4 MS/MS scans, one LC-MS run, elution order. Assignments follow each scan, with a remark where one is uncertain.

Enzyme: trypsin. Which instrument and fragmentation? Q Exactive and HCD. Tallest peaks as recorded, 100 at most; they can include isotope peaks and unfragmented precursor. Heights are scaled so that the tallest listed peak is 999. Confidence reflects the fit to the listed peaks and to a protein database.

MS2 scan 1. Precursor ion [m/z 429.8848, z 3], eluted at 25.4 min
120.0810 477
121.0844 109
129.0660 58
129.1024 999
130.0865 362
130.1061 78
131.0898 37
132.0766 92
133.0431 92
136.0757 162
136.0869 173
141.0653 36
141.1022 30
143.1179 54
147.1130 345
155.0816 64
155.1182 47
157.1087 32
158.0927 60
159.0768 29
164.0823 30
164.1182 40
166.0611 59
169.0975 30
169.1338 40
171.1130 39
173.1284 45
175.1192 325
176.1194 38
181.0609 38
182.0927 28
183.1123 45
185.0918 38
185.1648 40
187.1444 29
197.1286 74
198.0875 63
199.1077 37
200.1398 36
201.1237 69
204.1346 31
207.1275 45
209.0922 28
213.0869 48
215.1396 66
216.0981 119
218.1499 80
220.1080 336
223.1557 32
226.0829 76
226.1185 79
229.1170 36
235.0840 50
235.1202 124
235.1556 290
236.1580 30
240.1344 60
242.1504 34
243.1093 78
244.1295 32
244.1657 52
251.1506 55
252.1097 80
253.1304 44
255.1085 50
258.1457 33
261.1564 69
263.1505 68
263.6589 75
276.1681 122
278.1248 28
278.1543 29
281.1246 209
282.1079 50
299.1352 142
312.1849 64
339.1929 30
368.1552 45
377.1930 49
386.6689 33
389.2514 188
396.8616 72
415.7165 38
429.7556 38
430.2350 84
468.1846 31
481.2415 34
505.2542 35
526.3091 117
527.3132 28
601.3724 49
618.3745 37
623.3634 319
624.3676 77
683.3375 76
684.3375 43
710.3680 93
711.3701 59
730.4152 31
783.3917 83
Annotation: 175.1192 y1, 276.1681 y2, 389.2514 y3, 526.3091 y4, 263.6589 y4^2, 623.3634 y5, 312.1849 y5^2, 783.3917 y6, 263.1505 b2, 132.0766 b2^2, 377.1930 b3, 505.2542 b4, 253.1304 b4^2, 157.1087 y1-H2O, 158.0927 y1-NH3, 235.1556 a2, 133.0431 imm(C(cam)), 236.1580 a2 iso1, 527.3132 y4 iso1, 624.3676 y5 iso1
Putative peptide: [Delta:H(2)C(2)]-VHNQC[Carbamidomethyl]PHITR - good, 90%
Bonds covered: 8 of 9

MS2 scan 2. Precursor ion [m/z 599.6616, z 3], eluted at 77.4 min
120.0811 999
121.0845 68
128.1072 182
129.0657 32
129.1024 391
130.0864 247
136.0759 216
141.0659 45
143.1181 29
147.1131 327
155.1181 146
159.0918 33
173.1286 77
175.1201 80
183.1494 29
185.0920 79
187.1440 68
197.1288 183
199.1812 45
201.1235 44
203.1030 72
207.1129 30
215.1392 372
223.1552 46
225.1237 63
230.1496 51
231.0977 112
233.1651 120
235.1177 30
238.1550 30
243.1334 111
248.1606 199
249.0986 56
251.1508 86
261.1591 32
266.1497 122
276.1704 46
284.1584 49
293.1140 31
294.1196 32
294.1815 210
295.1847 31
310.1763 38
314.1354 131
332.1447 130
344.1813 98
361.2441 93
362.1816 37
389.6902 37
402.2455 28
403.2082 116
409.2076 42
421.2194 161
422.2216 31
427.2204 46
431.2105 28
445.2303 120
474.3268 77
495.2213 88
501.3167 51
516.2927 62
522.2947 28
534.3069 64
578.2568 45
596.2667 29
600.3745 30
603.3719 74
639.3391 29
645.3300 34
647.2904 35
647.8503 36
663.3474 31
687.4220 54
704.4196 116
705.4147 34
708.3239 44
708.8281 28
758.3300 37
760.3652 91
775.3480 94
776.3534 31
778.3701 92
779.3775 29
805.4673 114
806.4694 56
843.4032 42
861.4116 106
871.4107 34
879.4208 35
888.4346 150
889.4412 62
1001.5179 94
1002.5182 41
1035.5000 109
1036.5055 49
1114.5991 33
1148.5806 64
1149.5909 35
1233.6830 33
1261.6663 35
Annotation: 147.1131 y1, 248.1606 y2, 361.2441 y3, 474.3268 y4, 603.3719 y5, 704.4196 y6, 805.4673 y7, 284.1584 b2, 421.2194 b3, 534.3069 b4, 663.3474 b5, 778.3701 b6, 389.6902 b6^2, 879.4208 b7, 129.1024 y1-H2O, 130.0864 y1-NH3, 230.1496 y2-H2O, 266.1497 b2-H2O, 403.2082 b3-H2O, 516.2927 b4-H2O, 645.3300 b5-H2O, 760.3652 b6-H2O, 861.4116 b7-H2O, 431.2105 b7-H2O^2, 128.1072 a1, 314.1354 internal-TTE-H2O, 332.1447 internal-TTE, 344.1813 internal-TEL, 445.2303 internal-LTTE, 495.2213 internal-HLED, 422.2216 b3 iso1, 779.3775 b6 iso1, 806.4694 y7 iso1
Putative peptide: [Acetyl]-LQHLEDTLTTELITK - fair, 75%

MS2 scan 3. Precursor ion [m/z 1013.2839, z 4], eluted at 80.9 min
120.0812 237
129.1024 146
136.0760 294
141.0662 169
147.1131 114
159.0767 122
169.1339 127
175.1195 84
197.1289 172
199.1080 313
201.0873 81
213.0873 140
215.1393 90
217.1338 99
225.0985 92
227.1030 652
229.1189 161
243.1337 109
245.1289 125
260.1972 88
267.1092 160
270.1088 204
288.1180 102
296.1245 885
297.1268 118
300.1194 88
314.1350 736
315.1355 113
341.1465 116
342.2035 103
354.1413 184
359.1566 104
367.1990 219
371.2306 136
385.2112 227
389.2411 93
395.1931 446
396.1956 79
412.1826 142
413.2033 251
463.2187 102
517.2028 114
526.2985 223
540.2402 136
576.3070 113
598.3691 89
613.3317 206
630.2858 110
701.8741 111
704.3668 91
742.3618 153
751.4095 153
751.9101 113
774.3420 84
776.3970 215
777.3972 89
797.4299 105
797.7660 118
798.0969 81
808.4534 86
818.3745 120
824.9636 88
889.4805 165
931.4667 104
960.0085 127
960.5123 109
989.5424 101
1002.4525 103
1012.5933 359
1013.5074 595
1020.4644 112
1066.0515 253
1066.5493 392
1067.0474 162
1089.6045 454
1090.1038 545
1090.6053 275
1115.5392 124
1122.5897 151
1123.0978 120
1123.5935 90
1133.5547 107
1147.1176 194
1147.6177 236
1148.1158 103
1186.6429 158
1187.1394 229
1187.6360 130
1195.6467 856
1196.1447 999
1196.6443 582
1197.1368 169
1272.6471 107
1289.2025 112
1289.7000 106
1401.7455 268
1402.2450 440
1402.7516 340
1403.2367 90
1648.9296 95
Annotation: 147.1131 y1, 260.1972 y2, 389.2411 y3, 526.2985 y4, 613.3317 y5, 776.3970 y6, 889.4805 y7, 1648.9296 y13, 824.9636 y13^2, 989.5424 y16^2, 1089.6045 y18^2, 1147.1176 y19^2, 1195.6467 y20^2, 797.4299 y20^3, 1401.7455 y24^2, 159.0767 b2, 288.1180 b3, 359.1566 b4, 1020.4644 b11, 1133.5547 b12, 129.1024 y1-H2O, 371.2306 y3-H2O, 1186.6429 y20-H2O^2, 141.0662 b2-H2O, 270.1088 b3-H2O, 341.1465 b4-H2O, 412.1826 b5-H2O, 540.2402 b7-H2O, 774.3420 b9-H2O, 1002.4525 b11-H2O, 1115.5392 b12-H2O, 169.1339 internal-VP-CO, 197.1289 internal-VP, 199.1080 internal-PE-CO, 201.0873 internal-EA, 213.0873 internal-PD, 215.1393 internal-IT, 217.1338 internal-PF-CO, 225.0985 internal-SH, 227.1030 internal-PE, 229.1189 internal-VE, 243.1337 internal-EL, 245.1289 internal-PF, 267.1092 internal-HE, 296.1245 internal-PES-H2O, 300.1194 internal-PDS, 314.1350 internal-PES, 342.2035 internal-VEL, 354.1413 internal-SHE, 413.2033 internal-PESV, 463.2187 internal-SFVE, 517.2028 internal-YSHE, 120.0812 imm(F), 136.0760 imm(Y), 297.1268 internal-PES-H2O iso1, 315.1355 internal-PES iso1, 777.3972 y6 iso1, 797.7660 y20^3 iso1, 798.0969 y20^3 iso2, 1090.1038 y18^2 iso1, 1090.6053 y18^2 iso2, 1147.6177 y19^2 iso1, 1148.1158 y19^2 iso2, 1187.1394 y20-H2O^2 iso1, 1187.6360 y20-H2O^2 iso2, 1196.1447 y20^2 iso1, 1196.6443 y20^2 iso2, 1197.1368 y20^2 iso3, 1402.2450 y24^2 iso1, 1402.7516 y24^2 iso2
Putative peptide: GTEAAGASFVELIPESVPDSITLDRPFLFVIYSHEIK as its M+2 isotope - firm, 99%
Bonds covered: 18 of 36

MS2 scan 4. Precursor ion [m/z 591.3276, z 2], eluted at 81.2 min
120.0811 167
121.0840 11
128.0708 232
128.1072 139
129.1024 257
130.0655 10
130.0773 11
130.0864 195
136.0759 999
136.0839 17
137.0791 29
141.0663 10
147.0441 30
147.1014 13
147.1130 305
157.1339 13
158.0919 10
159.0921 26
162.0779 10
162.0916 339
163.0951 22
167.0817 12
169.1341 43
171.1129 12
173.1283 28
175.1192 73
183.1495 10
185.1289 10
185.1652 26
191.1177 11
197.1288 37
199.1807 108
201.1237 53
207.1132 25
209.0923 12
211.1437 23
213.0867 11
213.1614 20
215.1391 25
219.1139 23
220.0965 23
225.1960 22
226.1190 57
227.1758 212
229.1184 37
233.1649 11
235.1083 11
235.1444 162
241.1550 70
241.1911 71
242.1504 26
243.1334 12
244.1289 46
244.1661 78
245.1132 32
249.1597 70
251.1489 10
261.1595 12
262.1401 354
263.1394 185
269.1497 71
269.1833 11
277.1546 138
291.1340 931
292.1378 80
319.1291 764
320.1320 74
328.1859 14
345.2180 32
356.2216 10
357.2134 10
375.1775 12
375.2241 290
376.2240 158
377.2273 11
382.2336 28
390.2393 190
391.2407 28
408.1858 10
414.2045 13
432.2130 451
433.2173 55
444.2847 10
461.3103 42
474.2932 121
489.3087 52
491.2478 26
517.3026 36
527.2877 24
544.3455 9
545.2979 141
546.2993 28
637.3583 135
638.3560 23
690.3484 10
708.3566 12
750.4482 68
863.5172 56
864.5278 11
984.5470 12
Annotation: 147.1130 y1, 262.1401 y2, 375.2241 y3, 474.2932 y4, 637.3583 y5, 863.5172 y7, 319.1291 b2, 432.2130 b3, 545.2979 b4, 708.3566 b5, 129.1024 y1-H2O, 130.0864 y1-NH3, 244.1289 y2-H2O, 245.1132 y2-NH3, 357.2134 y3-H2O, 414.2045 b3-H2O, 527.2877 b4-H2O, 690.3484 b5-H2O, 162.0916 a1, 291.1340 a2, 517.3026 a4, 185.1652 internal-VL-CO, 199.1807 internal-LI-CO, 201.1237 internal-LD-CO, 213.1614 internal-VL, 215.1391 internal-EL-CO, 227.1758 internal-LI, 229.1184 internal-LD, 235.1444 internal-YV-CO, 243.1334 internal-EL, 249.1597 internal-IY-CO, 263.1394 internal-YV, 277.1546 internal-IY, 328.1859 internal-VLD, 376.2240 internal-IYV, 390.2393 internal-LIY, 489.3087 internal-LIYV, 491.2478 internal-YVLD, 136.0759 imm(Y), 137.0791 imm(Y) iso1, 163.0951 a1 iso1, 292.1378 a2 iso1, 320.1320 b2 iso1, 377.2273 internal-IYV iso1, 391.2407 internal-LIY iso1, 433.2173 b3 iso1, 546.2993 b4 iso1, 638.3560 y5 iso1, 864.5278 y7 iso1
Putative peptide: [Delta:H(2)C(2)]-YELIYVLDK - good, 90%
Bonds covered: 7 of 8